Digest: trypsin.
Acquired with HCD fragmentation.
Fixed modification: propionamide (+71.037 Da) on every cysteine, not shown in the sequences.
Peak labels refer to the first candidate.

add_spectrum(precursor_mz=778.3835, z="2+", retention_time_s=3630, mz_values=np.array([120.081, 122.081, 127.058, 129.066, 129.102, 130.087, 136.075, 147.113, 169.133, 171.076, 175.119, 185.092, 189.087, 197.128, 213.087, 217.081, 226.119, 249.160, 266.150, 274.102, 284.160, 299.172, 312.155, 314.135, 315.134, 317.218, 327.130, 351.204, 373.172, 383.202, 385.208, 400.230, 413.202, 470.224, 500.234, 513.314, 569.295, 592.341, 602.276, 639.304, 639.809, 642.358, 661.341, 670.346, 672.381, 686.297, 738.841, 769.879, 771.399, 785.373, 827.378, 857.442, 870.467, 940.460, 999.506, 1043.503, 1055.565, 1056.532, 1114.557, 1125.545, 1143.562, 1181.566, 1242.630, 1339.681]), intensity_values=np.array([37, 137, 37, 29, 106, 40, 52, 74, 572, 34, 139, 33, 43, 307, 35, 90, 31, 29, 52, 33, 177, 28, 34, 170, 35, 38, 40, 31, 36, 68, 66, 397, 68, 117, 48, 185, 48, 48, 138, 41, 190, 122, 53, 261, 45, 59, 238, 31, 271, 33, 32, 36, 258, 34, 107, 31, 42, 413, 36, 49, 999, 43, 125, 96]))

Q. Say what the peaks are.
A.
| m/z | ion |
|---|---|
| 175.119 | y(1)+ |
| 771.399 | y(6)+ |
| 870.467 | y(7)+ |
| 999.506 | y(8)+ |
| 1056.532 | y(9)+ |
| 1143.562 | y(10)+ |
| 1242.630 | y(11)+ |
| 1339.681 | y(12)+ |
| 670.346 | y(12)++ |
| 217.081 | b(2)+ |
| 314.135 | b(3)+ |
| 413.202 | b(4)+ |
| 500.234 | b(5)+ |
| 686.297 | b(7)+ |
| 785.373 | b(8)+ |
| 383.202 | y(3)-H2O+ |
| 1125.545 | y(10)-H2O+ |
| 661.341 | y(12)-H2O++ |
| 189.087 | a(2)+ |
| 385.208 | a(4)+ |
| 169.133 | int(PV-CO) |
| 185.092 | int(DP-CO) |
| 197.128 | int(PV) |
| 213.087 | int(DP) |
| 266.150 | int(PVS-H2O) |
| 274.102 | int(SGE) |
| 284.160 | int(PVS) |
| 312.155 | int(DPV) |
| 373.172 | int(VSGE) |
| 470.224 | int(PVSGE) |
| 569.295 | int(PVSGEV) |

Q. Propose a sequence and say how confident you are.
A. TDPVSGEVQELPER (confidence 0.98)

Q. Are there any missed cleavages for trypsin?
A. No, none.

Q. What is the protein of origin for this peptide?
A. DEAD/DEAH-box helicase domain-containing protein (PANT1444_LOCUS21453, A0A7S0I5S7, Phaeocystis antarctica), residues 95 to 108.

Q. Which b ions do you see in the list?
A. b2, b3, b4, b5, b7 and b8.

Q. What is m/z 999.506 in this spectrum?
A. m/z 999.506 is identified as y(8)+, representing the last 8 residues (EVQELPER), charge 1+.